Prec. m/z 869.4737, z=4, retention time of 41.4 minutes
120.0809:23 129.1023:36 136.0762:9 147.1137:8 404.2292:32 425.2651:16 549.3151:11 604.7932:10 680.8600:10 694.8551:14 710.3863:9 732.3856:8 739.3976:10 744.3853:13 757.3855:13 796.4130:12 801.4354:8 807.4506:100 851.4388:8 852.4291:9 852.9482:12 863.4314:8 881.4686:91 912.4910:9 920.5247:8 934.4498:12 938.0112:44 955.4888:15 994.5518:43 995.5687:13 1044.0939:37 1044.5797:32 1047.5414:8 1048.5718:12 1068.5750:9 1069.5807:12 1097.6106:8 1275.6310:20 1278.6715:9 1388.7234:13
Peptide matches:
#1 IKDVFESDINGGIVLLGIDNADKQIPGIDHLR: probable, 90%
Modified residues: none
Theoretical neutral mass: 3473.8518 Da
Taxon: Methanococcus maripaludis
Neutral mass: 3473.866 Da
Annotation: {"425.27": "y(3)+", "710.39": "y(6)+", "807.45": "y(7)+", "404.23": "y(7)++", "920.52": "y(8)+", "1048.57": "y(9)+", "796.41": "y(14)++", "852.95": "y(15)++", "881.47": "y(16)++", "938.01": "y(17)++", "994.55": "y(18)++", "1044.09": "y(19)++", "732.39": "b(6)+", "934.45": "b(8)+", "1047.54": "b(9)+", "1275.63": "b(12)+", "1388.72": "b(13)+", "694.86": "b(13)++", "744.39": "b(14)++", "120.08": "immonium F"}

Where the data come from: The study covers Nitratidesulfovibrio vulgaris str. Hildenborough and Methanococcus maripaludis S2. Enzyme used for proteolysis: trypsin. Instrument = Orbitrap Exploris 480; fragmentation = HCD.